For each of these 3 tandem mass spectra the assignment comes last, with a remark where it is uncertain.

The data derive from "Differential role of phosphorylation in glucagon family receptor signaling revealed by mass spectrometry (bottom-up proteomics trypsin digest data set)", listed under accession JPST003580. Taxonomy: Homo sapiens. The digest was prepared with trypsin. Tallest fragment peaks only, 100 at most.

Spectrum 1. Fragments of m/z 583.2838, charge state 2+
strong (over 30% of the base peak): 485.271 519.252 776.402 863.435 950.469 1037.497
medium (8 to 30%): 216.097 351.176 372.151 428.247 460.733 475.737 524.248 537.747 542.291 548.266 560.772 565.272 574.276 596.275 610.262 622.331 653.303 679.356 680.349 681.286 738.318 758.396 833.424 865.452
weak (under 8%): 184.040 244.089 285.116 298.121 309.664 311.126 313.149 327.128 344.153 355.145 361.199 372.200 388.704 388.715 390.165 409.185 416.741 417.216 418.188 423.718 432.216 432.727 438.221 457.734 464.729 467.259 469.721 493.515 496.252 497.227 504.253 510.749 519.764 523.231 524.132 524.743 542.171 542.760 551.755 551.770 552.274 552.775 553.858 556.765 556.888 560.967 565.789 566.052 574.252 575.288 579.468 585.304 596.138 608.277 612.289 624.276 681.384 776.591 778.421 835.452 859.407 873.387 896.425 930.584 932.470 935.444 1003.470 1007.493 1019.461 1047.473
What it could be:
* (+57.02)-ASSSPGHGPPSK, probability 75%
Peak labels: 776.402 -> y8, 950.469 -> y10, 485.271 -> y5, 1037.497 -> y11, 863.435 -> y9, 519.252 -> y11++, 574.276 -> precursor-H2O++, 428.247 -> y4, 738.318 -> b8, 372.151 -> b4-H2O, 622.331 -> y6, 679.356 -> y7, 475.737 -> y10++, 681.286 -> b7, 216.097 -> b2, 653.303 -> a7, 758.396 -> y8-H2O, 390.165 -> b4, 1019.461 -> b11, 432.216 -> y9++, 285.116 -> b3-H2O, 409.185 -> b9-H2O++, 467.259 -> y5-H2O, 388.704 -> y8++, 418.188 -> b9++

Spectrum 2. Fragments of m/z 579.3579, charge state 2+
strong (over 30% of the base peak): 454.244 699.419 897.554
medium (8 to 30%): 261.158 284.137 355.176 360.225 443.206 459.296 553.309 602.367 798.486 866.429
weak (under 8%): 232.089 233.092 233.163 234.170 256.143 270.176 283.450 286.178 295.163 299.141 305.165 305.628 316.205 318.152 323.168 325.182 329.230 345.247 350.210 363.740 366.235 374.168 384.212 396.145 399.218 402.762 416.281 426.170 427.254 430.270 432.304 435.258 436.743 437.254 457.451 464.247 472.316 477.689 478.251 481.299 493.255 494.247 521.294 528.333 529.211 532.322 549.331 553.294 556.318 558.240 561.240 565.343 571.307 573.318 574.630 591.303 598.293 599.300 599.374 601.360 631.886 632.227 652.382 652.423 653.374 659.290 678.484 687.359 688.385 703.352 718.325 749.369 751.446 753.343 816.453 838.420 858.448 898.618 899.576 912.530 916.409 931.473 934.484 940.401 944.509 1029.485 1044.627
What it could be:
* LFVVPWAVVK, probability 99%
PTMs: none
Elemental formula: C60H92N12O11
Precursor error: +0.3 ppm
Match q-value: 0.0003
Peak labels: 699.419 -> y6, 454.244 -> internal VPWA, 897.554 -> y8, 798.486 -> y7, 360.225 -> b3, 553.309 -> internal PWAVV, 355.176 -> internal PWA, 261.158 -> b2, 602.367 -> y5, 459.296 -> b4, 233.163 -> a2, 1044.627 -> y9, 416.281 -> y4, 345.247 -> y3, 350.210 -> y6++, 912.530 -> b8

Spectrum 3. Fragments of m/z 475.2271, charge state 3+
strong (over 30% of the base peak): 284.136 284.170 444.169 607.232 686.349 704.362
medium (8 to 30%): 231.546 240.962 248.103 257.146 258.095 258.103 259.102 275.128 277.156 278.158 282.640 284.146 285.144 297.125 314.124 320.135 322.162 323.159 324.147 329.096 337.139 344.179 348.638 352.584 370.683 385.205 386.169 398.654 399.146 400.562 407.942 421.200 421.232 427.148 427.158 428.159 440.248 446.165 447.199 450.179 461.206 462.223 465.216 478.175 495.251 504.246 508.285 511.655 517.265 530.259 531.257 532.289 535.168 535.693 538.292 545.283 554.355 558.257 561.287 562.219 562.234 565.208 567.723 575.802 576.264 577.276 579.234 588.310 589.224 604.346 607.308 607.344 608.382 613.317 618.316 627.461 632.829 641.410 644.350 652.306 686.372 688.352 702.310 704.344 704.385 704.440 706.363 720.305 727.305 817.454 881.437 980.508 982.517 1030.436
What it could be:
* C(+57.02)PWYLPWHHK, probability 99%
PTMs: carbamidomethylation on C1
Elemental formula: C70H90N18O13S
Precursor error: -4.3 ppm
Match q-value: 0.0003
Peak labels: 704.362 -> y5, 607.232 -> b4, 444.169 -> b3, 284.170 -> y2, 558.257 -> internal PWHH, 589.224 -> b4-H2O, 421.200 -> internal PWH, 421.232 -> y3, 980.508 -> y7, 720.305 -> b5, 447.199 -> internal PWY, 579.234 -> a4, 702.310 -> b5-H2O, 817.454 -> y6, 258.095 -> b2, 607.308 -> y4, 461.206 -> internal WHH